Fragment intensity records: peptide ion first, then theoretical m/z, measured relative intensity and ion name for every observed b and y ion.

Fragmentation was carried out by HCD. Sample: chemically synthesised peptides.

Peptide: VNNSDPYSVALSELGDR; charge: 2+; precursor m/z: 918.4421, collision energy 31
175.119 12 y1
214.119 25 b2
290.146 2 y2
328.162 7 b3
347.167 8 y3
415.194 2 b4
460.251 9 y4
530.221 8 b5
589.294 6 y5
653.836 5 y12^2+
676.326 19 y6
789.410 16 y7
860.447 41 y8
959.516 17 y9
1046.548 28 y10
1209.611 9 y11
1306.664 100 y12
1421.691 12 y13
1508.723 7 y14
1622.766 4 y15

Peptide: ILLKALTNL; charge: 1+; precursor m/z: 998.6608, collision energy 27
227.175 35 b2
340.259 15 b3
468.354 27 b4
539.392 96 b5
652.476 100 b6
659.409 35 y6
753.523 58 b7
772.493 24 y7
867.566 25 b8
885.577 14 y8

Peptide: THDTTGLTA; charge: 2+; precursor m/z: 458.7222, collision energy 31
191.103 100 y2
239.114 42 b2
354.141 20 b3
363.674 17 b7^2+
613.258 80 b6
726.342 42 b7

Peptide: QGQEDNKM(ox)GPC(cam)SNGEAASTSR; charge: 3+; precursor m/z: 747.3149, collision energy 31
175.119 12 y1
186.087 23 b2
314.146 21 b3
363.199 13 y3
450.231 36 y4
521.268 52 y5
592.305 100 y6
618.767 33 y12^2+
647.278 17 y13^2+
720.796 18 y14^2+
721.348 31 y7
778.369 78 y8
784.843 20 y15^2+
841.865 46 y16^2+
892.412 52 y9
899.378 72 y17^2+
963.899 33 y18^2+
979.444 56 y10
1027.929 19 y19^2+
1056.439 30 y20^2+

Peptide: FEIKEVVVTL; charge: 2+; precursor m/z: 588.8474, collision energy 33
132.102 28 y1
233.150 100 y2
277.118 29 b2
332.218 2 y3
373.708 3 b6^2+
390.202 7 b3
423.242 2 b7^2+
518.297 4 b4
523.300 3 b9^2+
647.340 16 b5
746.408 45 b6
787.492 2 y7
845.477 65 b7
900.576 2 y8
944.545 23 b8
1045.593 2 b9

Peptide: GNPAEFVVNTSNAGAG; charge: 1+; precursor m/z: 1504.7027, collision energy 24
715.341 37 b7
790.369 39 y9
814.409 65 b8
928.452 23 b9
1029.500 46 b10
1230.575 27 b12
1301.612 100 b13
1333.638 55 y14
1358.634 21 b14
1429.671 58 b15

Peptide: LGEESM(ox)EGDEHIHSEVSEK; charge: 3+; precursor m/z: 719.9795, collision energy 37
147.113 51 y1
171.113 71 b2
276.155 25 y2
300.155 34 b3
363.187 83 y3
408.198 11 y7^2+
462.256 38 y4
464.740 7 y8^2+
533.270 9 y9^2+
591.298 15 y5
597.791 13 y10^2+
678.330 70 y6
683.815 37 y12^2+
748.337 26 y13^2+
792.308 8 b7
815.389 100 y7
821.854 9 y14^2+
865.370 14 y15^2+
928.473 35 y8
929.892 7 y16^2+
1022.924 12 y18^2+
1065.532 19 y9
1194.575 14 y10
1309.602 7 y11
1366.623 14 y12
1495.666 8 y13

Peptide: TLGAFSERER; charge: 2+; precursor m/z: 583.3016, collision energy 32
175.119 100 y1
215.139 58 b2
272.160 41 b3
304.162 15 y2
343.198 13 b4
412.206 19 y6^2+
460.263 35 y3
476.236 63 y8^2+
490.266 10 b5
532.778 45 y9^2+
577.298 12 b6
676.337 17 y5
823.406 17 y6
862.442 17 b8
894.443 11 y7
951.464 55 y8
991.484 35 b9

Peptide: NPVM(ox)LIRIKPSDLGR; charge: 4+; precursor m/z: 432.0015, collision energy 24
173.116 1 y3^2+
175.119 2 y1
212.103 4 b2
232.140 11 y2
311.171 2 b3
322.672 10 y6^2+
345.224 9 y3
347.877 10 y9^3+
385.572 23 y10^3+
386.719 1 y7^2+
420.742 1 b7^2+
423.266 14 y11^3+
443.261 2 y8^2+
460.251 3 y4
460.927 2 b12^3+
472.278 100 y12^3+
505.301 60 y13^3+
521.312 1 y9^2+
537.652 80 y14^3+
541.331 1 b9^2+
547.283 2 y5
577.854 2 y10^2+
634.396 4 y11^2+
644.336 7 y6
707.914 4 y12^2+
757.448 1 y13^2+

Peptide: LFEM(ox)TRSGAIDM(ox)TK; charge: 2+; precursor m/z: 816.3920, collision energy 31
147.113 81 y1
248.160 85 y2
261.160 55 b2
390.202 17 b3
395.196 100 y3
510.223 72 y4
619.298 26 b11^2+
686.316 23 y12^2+
1009.477 23 b9
1095.546 23 y10
1122.561 56 b10
1237.588 90 b11

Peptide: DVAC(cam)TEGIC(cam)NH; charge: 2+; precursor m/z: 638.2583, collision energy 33
156.077 100 y1
215.103 71 b2
270.120 19 y2
286.140 23 b3
365.153 1 y6^2+
415.677 1 y7^2+
430.150 38 y3
446.170 3 b4
495.692 5 y8^2+
531.211 1 y9^2+
543.234 7 y4
547.218 1 b5
600.256 30 y5
676.261 1 b6
729.298 14 y6
830.346 26 y7
990.377 9 y8
1061.414 11 y9

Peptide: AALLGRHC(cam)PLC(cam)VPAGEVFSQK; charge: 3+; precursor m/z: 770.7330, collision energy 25
143.081 2 b2
147.113 3 y1
256.166 8 b3
275.171 2 y2
360.219 1 b7^2+
362.203 5 y3
369.195 1 y6^2+
369.250 1 b4
426.271 1 b5
440.235 13 b8^2+
481.751 31 y9^2+
488.761 4 b9^2+
509.272 5 y4
545.303 26 b10^2+
582.372 2 b6
608.340 4 y5
625.318 75 b11^2+
674.852 75 b12^2+
716.369 9 y13^2+
719.431 8 b7
723.379 8 b13^2+
737.383 2 y6
758.897 5 b14^2+
787.408 1 b15^2+
794.404 10 y7
796.384 4 y14^2+
851.929 8 b16^2+
864.913 1 y15^2+
865.441 7 y8
879.462 15 b8
901.464 7 b17^2+
942.964 1 y16^2+
962.494 100 y9
971.475 13 y17^2+
974.998 3 b18^2+
1018.514 2 b19^2+
1028.017 8 y18^2+
1061.563 10 y10
1082.543 2 b20^2+
1084.559 4 y19^2+
1089.599 2 b10
1221.593 10 y11
1249.629 1 b11
1334.677 1 y12
1348.698 12 b12
1431.730 3 y13

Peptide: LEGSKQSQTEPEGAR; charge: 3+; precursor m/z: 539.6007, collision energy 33
175.119 5 y1
243.134 35 b2
246.156 1 y2
265.140 27 y5^2+
300.155 1 b3
303.178 13 y3
322.174 1 b6^2+
429.719 2 b8^2+
432.220 6 y4
480.243 4 b9^2+
529.273 100 y5
544.765 2 b10^2+
615.807 8 y11^2+
643.341 10 b6
658.315 14 y6
659.323 10 y12^2+
687.834 79 y13^2+
730.373 3 b7
752.355 29 y14^2+
759.363 23 y7
858.432 4 b8
887.422 3 y8
959.479 3 b9
974.454 11 y9
1088.522 2 b10
1102.512 7 y10

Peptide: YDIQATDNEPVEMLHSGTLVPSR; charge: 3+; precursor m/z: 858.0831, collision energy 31
175.119 13 y1
262.151 3 y2
279.098 76 b2
359.204 100 y3
392.182 23 b3
458.272 18 y4
477.262 12 y9^2+
520.240 13 b4
533.804 4 y10^2+
571.356 9 y5
591.277 11 b5
599.324 7 y11^2+
663.845 10 y12^2+
672.404 4 y6
713.380 3 y13^2+
729.425 36 y7
761.906 75 y14^2+
816.457 63 y8
826.427 11 y15^2+
883.449 17 y16^2+
940.962 13 y17^2+
953.516 70 y9
991.486 29 y18^2+
1027.005 30 y19^2+
1066.600 25 y10
1091.034 3 y20^2+
1197.641 22 y11
1326.683 21 y12
1425.752 7 y13
1522.805 48 y14